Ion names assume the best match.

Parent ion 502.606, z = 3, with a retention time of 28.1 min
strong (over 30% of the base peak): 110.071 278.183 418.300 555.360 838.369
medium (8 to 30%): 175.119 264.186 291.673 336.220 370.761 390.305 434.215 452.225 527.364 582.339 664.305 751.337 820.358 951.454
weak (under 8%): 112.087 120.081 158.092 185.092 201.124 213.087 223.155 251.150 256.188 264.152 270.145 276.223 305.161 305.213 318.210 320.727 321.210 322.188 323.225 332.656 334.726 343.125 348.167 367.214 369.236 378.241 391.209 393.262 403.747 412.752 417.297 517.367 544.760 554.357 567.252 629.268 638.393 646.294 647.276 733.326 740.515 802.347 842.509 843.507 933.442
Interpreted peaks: none made
Likeliest peptide: unidentified
Observed mass: 1504.796 Da

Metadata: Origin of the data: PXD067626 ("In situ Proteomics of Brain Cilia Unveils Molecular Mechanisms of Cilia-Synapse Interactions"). Sample from Mus musculus. Sample conditions: extract: streptavidin-enriched biotinylated proteins; fraction: fraction 5. Digested with trypsin. Fragmentation = HCD.